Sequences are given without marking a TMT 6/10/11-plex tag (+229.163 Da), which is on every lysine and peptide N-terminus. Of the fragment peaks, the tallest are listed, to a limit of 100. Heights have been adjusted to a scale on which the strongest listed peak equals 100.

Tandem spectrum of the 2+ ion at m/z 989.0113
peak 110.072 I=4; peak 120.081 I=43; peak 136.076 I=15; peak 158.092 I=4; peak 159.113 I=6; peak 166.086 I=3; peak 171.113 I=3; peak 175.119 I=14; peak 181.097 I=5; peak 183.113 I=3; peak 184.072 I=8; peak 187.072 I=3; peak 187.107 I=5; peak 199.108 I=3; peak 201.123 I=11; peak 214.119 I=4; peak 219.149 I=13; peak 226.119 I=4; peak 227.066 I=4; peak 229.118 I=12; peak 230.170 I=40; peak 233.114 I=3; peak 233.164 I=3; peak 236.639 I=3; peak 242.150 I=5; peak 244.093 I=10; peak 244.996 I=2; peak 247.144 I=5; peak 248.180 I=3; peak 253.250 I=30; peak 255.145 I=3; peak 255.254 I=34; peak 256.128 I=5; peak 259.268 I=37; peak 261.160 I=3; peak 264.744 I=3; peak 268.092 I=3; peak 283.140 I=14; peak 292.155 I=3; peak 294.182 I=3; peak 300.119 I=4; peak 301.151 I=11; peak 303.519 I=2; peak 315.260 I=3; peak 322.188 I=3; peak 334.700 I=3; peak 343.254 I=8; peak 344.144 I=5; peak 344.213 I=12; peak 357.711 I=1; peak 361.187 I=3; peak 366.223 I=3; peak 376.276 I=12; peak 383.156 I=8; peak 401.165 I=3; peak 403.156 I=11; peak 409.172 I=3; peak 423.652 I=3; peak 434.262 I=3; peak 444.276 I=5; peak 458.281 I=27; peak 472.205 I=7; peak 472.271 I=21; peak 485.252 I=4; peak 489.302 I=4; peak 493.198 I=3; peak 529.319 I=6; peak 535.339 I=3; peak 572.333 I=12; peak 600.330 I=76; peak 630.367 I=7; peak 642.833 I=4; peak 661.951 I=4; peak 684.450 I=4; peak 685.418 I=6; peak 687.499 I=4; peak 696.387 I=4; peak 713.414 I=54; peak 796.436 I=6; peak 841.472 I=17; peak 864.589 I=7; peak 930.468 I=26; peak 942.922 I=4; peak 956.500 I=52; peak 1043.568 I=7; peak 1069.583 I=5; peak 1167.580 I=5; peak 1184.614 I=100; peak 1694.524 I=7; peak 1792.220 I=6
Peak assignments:
233.11 y2 +VD
344.21 b1 +N
472.27 b2 +Q
600.33 b3 +Q
713.41 b4 +L
841.47 b5 +Q
956.50 b6 +D
1069.58 b7 +L
1184.61 b8 +D
696.39 b4-NH3
1167.58 b8-NH3
444.28 a2
572.33 a3
685.42 a4
159.11 int. SV-CO
187.11 int. SV
201.12 int. DL-CO
214.12 int. VN
219.15 int. FV-CO
229.12 int. DL
233.16 int. LF-CO
242.15 int. QL
244.09 int. QD
247.14 int. FV
261.16 int. LF
283.14 int. VNS-H2O
301.15 int. VNS
344.14 int. DLD
361.19 int. FVN
472.21 int. QDLD
120.08 immonium F
230.17 whole tag
First choice: NQQLQDLDLFVNSVD
Estimated confidence: low, 50%
Alternatives: NQQLQDLDIFVNSVD (low, 50%)
Leucine and isoleucine cannot be told apart here.
Measured neutral mass: 1976.008 Da

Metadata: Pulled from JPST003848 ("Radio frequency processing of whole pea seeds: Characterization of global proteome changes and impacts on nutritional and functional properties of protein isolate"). The specimen is from Lathyrus oleraceus subsp. oleraceus. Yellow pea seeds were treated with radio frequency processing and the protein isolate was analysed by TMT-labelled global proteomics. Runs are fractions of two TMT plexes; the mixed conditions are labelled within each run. Conditions of this sample: material: seed protein isolate. enzyme=trypsin. Acquired on Q Exactive.